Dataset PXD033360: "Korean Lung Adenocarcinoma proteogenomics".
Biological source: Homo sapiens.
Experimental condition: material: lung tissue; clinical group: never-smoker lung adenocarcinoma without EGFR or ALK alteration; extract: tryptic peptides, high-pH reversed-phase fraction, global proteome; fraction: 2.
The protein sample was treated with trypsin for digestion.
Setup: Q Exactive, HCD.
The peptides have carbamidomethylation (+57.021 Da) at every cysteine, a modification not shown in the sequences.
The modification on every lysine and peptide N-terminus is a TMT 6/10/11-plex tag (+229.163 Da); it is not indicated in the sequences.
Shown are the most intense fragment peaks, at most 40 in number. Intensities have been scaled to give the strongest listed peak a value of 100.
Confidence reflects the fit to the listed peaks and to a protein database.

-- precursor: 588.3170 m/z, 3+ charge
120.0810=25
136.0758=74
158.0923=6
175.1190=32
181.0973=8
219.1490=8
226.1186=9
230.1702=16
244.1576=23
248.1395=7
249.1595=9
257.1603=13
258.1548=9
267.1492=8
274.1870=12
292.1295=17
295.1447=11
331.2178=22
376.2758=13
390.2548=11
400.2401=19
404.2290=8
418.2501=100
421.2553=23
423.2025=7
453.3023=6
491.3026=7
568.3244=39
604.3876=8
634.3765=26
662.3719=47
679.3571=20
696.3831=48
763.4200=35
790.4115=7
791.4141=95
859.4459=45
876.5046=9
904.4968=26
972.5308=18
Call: TSPFELYQFFVR, probability 99%
Formula: C83[13C]4H124N17[15N]O21 | Precursor error: -0.1 ppm | Matched intensity: 88% | Backbone bonds with an ion: 10 of 11 | From protein: Tyrosine--tRNA ligase, mitochondrial (YARS2, Q9Y2Z4) | Location: 297-308 | Protein's organism: Homo sapiens | Observed mass: 1761.929 Da
Identified fragments: 175.12 is y(1); 274.19 is y(2); 421.26 is y(3); 568.32 is y(4); 696.38 is y(5); 859.45 is y(6); 972.53 is y(7); 331.22 is b(1); 418.25 is b(2); 662.37 is b(4); 791.41 is b(5); 904.50 is b(6); 158.09 is y(1)-NH3; 257.16 is y(2)-NH3; 404.23 is y(3)-NH3; 679.36 is y(5)-NH3; 400.24 is b(2)-H2O; 390.25 is a(2); 634.38 is a(4); 763.42 is a(5); 876.50 is a(6); 267.15 is internal FF-CO; 292.13 is internal YQ; 295.14 is internal FF; 423.20 is internal QFF; 120.08 is imm F; 136.08 is imm Y; 230.17 is cleaved tag